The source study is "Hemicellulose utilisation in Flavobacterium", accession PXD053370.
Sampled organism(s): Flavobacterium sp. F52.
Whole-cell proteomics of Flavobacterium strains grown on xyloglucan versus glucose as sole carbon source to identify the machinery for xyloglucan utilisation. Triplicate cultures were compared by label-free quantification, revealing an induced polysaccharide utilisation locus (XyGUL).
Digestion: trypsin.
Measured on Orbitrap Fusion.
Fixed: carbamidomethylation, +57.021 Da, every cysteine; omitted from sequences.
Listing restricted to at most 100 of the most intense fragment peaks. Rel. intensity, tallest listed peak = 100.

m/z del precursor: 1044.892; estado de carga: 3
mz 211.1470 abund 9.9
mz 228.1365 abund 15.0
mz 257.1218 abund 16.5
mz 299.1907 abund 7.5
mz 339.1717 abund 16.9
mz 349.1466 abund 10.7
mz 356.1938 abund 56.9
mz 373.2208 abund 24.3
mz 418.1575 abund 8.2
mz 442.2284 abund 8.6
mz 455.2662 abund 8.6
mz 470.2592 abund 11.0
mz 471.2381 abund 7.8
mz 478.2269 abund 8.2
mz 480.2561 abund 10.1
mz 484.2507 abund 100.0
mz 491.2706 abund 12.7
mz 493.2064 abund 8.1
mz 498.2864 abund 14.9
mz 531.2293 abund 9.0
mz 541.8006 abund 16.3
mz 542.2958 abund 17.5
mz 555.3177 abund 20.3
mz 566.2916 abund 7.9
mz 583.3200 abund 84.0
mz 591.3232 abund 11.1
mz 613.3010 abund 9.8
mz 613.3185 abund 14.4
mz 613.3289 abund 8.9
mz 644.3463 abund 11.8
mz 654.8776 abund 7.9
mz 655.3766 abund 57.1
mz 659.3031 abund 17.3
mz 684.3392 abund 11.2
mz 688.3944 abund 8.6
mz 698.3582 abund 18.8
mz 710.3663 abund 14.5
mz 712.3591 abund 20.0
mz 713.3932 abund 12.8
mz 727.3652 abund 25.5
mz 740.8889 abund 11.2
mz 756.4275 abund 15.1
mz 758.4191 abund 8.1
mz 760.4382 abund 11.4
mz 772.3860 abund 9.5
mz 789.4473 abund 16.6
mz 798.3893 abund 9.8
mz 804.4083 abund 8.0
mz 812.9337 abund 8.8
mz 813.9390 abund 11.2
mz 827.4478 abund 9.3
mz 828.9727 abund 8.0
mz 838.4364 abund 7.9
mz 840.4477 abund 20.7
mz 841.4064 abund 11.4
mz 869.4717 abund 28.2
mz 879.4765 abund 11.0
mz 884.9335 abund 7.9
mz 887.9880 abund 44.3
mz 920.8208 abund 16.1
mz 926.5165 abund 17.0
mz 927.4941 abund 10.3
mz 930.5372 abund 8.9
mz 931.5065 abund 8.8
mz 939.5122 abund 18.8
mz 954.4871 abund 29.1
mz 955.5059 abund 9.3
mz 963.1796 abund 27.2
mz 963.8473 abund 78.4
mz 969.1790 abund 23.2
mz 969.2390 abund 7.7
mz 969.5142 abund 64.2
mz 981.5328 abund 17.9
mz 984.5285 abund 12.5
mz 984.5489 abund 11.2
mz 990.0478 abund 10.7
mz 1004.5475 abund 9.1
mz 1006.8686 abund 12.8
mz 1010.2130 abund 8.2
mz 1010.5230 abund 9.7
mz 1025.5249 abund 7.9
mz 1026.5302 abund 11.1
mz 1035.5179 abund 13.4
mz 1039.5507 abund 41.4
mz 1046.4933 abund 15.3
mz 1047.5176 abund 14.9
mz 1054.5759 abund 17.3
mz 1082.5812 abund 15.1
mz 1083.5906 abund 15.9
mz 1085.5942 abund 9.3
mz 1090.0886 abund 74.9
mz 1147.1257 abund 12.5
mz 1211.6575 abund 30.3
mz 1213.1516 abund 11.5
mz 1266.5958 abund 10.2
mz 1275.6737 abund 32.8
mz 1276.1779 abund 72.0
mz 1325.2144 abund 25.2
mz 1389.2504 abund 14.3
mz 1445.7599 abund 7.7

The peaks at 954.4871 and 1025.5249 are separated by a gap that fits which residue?
The match is alanine (A): gap 71.0378, residue mass 71.0371.

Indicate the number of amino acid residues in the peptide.
28 residues.

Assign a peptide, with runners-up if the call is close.
NLQQVEELAEQIIGMQLITPQTPPEGKK
Confidence: 99%
Also possible: -

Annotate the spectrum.
| m/z | ion |
|---|---|
| 228.1365 | b2 |
| 339.1717 | b3-NH3 |
| 356.1938 | b3 |
| 442.2284 | LAEQ internal |
| 484.2507 | b4 |
| 491.2706 | y9^2 |
| 541.8006 | y10^2 |
| 566.2916 | b5-NH3 |
| 583.3200 | b5 |
| 654.8776 | y12^2 |
| 655.3766 | y6 |
| 712.3591 | b6 |
| 756.4275 | y7 |
| 812.9337 | y15^2 |
| 841.4064 | b7 |
| 869.4717 | y16^2 |
| 954.4871 | b8 |
| 969.1790 | y26^3 |
| 969.5142 | y26^3 iso1 |
| 981.5328 | y9 |
| 990.0478 | y18^2 |
| 1025.5249 | b9 |
| 1054.5759 | y19^2 |
| 1082.5812 | y10 |
| 1083.5906 | y10 iso1 |
| 1090.0886 | y20^2 |
| 1275.6737 | y23^2 |
| 1276.1779 | y23^2 iso1 |
| 1325.2144 | y24^2 |
| 1389.2504 | y25^2 |